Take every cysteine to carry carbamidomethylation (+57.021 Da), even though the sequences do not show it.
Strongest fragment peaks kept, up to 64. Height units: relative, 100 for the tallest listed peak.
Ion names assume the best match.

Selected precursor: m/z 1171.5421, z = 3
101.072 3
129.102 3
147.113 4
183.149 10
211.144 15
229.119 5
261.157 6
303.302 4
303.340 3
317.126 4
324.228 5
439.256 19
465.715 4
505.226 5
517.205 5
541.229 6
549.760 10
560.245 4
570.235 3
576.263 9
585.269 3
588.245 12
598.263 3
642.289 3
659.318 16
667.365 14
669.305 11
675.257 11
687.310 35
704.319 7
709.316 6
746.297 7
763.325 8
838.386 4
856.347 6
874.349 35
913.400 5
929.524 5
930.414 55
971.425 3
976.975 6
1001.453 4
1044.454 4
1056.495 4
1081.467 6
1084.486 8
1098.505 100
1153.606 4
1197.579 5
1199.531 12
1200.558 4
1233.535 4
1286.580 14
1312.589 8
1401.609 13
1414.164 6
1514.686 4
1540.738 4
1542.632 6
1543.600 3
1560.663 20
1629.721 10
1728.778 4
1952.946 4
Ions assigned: 147.11 [y1 +K], 261.16 [y2 +N], 505.23 [y4 +DE], 576.26 [y5 +A], 704.32 [y6 +Q], 930.41 [y8 +PE], 465.72 [y8(2+)], 1001.45 [y9 +A], 1098.51 [y10 +P], 549.76 [y10(2+)], 1286.58 [y12 +ST], 1401.61 [y13 +D], 1514.69 [y14 +L], 1629.72 [y15 +D], 1952.95 [y18 +PLI], 976.98 [y18(2+)], 317.13 [b3 +VCG], 517.21 [b5 +AE], 687.31 [b7 +GL], 1560.66 [b17], 129.10 [y1-H2O], 913.40 [y8-NH3], 1081.47 [y10-NH3], 669.31 [b7-H2O], 1084.49 [b12-H2O], 1542.63 [b17-H2O], 659.32 [a7], 183.15 [int LP-CO], 211.14 [int LP], 229.12 [int ID], 324.23 [int PLI], 439.26 [int PLID], 667.37 [int PLIDLD], 101.07 [imm Q]
Possible peptides:
- VCGAEGLPGSSSSGDAQPLIDLDSTPAPEQADENK | confident
PTMs: only the fixed ones
Molecular formula: C144H230N40O60S
Error: +4.2 ppm
Bonds covered: 16 of 34
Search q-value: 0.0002

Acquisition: Cleaved with trypsin. Fragmentation mode: HCD.